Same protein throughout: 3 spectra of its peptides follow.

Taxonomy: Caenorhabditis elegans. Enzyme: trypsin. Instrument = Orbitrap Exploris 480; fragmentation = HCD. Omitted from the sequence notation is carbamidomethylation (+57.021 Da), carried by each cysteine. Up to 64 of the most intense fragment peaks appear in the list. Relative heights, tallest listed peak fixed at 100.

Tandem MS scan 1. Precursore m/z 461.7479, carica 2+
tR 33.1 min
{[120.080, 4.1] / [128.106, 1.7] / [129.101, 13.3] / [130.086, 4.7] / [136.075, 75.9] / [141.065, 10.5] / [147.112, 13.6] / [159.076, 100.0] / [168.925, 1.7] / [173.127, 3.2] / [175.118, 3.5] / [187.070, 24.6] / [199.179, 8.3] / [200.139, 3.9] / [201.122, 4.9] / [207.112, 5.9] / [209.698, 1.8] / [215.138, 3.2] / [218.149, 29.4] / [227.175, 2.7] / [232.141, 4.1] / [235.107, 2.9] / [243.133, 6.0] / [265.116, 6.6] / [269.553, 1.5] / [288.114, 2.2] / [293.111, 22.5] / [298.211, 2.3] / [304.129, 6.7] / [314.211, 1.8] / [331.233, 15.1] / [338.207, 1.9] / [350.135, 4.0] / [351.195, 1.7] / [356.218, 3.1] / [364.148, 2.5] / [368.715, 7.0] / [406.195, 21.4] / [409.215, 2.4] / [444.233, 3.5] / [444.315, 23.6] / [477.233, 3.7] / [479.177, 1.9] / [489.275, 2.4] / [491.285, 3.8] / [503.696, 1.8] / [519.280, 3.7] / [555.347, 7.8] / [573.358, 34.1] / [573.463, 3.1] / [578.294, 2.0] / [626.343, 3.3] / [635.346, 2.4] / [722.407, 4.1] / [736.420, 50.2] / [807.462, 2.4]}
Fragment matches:
159.076 → a2
136.075 → imm. Y
736.420 → y6
573.358 → y5
218.149 → y2
187.070 → b2
444.315 → y4
293.111 → int YE
406.195 → int YEL
331.233 → y3
147.112 → y1
129.101 → y1-18
199.179 → int LI-28
555.347 → y5-18
368.715 → y6^2
265.116 → int YE-28
243.133 → int EL
207.112 → int AY-28
201.122 → y2-17
130.086 → y1-17
350.135 → b3
200.139 → y2-18
519.280 → int YELI
477.233 → int AYEL
215.138 → int EL-28
356.218 → int ELI
235.107 → int AY
227.175 → int LI
364.148 → int AYE
807.462 → y7
298.211 → int LIA
338.207 → int ELI-18
479.177 → b4
314.211 → y3-17
Suggested sequence: DAYELIAK
Confidence: 99%

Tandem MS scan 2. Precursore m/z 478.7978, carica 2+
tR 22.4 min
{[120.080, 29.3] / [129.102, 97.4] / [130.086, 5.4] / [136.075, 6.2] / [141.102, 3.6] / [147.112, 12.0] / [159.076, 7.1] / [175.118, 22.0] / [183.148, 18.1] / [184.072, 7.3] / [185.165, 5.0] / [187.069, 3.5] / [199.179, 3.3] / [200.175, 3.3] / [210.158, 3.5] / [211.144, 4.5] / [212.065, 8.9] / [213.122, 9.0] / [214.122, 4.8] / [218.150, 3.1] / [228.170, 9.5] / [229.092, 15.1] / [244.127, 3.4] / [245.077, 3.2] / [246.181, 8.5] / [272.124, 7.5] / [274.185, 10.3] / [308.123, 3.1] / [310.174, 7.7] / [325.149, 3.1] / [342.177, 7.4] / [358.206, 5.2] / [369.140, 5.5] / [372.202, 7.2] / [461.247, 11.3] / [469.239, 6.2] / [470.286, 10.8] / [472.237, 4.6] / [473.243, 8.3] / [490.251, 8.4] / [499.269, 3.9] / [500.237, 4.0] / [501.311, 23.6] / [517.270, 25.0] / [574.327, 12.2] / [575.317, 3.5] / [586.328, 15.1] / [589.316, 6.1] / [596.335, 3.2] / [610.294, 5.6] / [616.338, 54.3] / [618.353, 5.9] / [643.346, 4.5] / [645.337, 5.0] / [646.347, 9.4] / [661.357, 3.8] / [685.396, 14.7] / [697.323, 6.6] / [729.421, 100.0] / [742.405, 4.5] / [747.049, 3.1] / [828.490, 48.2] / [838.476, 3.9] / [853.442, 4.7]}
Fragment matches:
729.421 → y6
616.338 → y5
828.490 → y7
501.311 → y4
175.118 → y1
470.286 → precursor-17^2
274.185 → y2
228.170 → b2
211.144 → b2-17
210.158 → b2-18
200.175 → a2
Suggested sequence: KVIDNLVR
Confidence: 99%

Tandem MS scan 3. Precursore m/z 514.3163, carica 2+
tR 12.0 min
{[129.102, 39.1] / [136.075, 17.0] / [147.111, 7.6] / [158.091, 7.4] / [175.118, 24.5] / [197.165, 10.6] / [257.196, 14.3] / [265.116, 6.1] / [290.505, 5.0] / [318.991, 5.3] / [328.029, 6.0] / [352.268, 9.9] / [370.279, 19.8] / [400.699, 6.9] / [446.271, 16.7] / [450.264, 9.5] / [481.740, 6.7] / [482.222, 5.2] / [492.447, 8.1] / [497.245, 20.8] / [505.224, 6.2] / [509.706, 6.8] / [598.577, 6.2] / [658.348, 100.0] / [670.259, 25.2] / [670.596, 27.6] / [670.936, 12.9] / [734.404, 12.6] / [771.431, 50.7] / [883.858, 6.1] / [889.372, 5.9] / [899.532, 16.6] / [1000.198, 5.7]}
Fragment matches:
658.348 → y6
771.431 → y7
175.118 → y1
370.279 → b3
446.271 → y4
899.532 → y8
257.196 → b2
352.268 → b3-18
450.264 → y8^2
158.091 → y1-17
Suggested sequence: KKLPDGITR
Confidence: 99%

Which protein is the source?
DNA replication licensing factor mcm-5 (mcm-5, Q21902).

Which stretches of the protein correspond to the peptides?
DAYELIAK (329-336), KKLPDGITR (362-370), KVIDNLVR (735-742).

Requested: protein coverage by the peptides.
A total of 25 of 759 residues (3%).